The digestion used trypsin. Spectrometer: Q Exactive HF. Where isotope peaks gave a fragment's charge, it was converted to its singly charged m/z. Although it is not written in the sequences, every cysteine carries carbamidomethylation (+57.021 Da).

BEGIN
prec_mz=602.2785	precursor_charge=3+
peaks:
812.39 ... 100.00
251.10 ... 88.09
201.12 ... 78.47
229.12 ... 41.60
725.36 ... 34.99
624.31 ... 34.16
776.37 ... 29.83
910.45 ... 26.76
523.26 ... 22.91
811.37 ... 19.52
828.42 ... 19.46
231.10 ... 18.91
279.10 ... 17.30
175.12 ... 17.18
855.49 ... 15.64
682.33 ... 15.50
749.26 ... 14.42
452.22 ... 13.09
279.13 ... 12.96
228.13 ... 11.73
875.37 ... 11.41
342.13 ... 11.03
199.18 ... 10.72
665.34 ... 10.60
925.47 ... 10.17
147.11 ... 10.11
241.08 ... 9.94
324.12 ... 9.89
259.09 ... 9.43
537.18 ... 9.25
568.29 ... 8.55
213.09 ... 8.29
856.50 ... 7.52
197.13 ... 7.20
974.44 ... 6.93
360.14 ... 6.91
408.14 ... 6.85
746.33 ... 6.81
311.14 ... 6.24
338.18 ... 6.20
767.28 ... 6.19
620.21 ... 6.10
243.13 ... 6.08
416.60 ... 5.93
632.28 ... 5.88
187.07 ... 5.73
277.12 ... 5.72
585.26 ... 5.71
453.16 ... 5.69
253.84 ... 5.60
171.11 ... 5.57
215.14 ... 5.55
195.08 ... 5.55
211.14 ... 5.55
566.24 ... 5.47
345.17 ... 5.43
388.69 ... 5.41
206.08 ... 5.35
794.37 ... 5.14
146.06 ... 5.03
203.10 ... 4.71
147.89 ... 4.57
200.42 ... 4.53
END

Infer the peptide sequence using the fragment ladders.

The neutral mass of the precursor (m/z 602.2785, 3+) is 1803.814 Da.

y series, C-terminal end first, starting from the mass of water plus a proton (19.018):
y1 175.12: +156.10 = R
y2 338.18: +163.06 = Y
y3 452.22: +114.04 = N
y4 523.26: +71.04 = A
y5 624.31: +101.05 = T
y6 725.36: +101.05 = T
y7 812.39: +87.03 = S
y8 925.47: +113.08 = L/I
Remainder from the last y ion to MH+: 879.35 = a gap, left open

The b series is read from the N-terminus and starts from a proton (1.007):
b2 279.10: +278.09 = a gap that may be D + Y, or F + M, or M + M(+15.99) (this step gives no order)
b3 408.14: +129.04 = E
b4 537.18: +129.04 = E

From b 537.18, y 925.47 and the neutral mass: 343.18 = a gap, left open

Reading, N- to C-terminus: <gap 278.09>EE<gap 343.18>LSTTANYR (unresolved stretches are given as masses). Any L could be I.

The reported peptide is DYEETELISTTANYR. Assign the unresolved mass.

The gap of 278.09 is DY, calculated 278.090.
The gap of 343.18 is TEL, calculated 343.174.
Its calculated mass is 1803.816 Da, and the precursor gives 1803.814.

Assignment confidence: confident
Ion assignments:
| m/z | ion |
|---|---|
| 175.12 | y1 |
| 201.12 | int. IS |
| 203.10 | int. TT |
| 213.09 | int. ET-H2O |
| 215.14 | int. EL-CO |
| 231.10 | int. ET |
| 241.08 | int. EE-H2O |
| 243.13 | int. EL |
| 251.10 | a2 |
| 259.09 | int. EE |
| 279.10 | b2 |
| 338.18 | y2 |
| 342.13 | int. EET-H2O |
| 360.14 | int. EET |
| 408.14 | b3 |
| 452.22 | y3 |
| 523.26 | y4 |
| 537.18 | b4 |
| 620.21 | b5-H2O |
| 624.31 | y5 |
| 725.36 | y6 |
| 749.26 | b6-H2O |
| 794.37 | y7-H2O |
| 812.39 | y7 |
| 925.47 | y8 |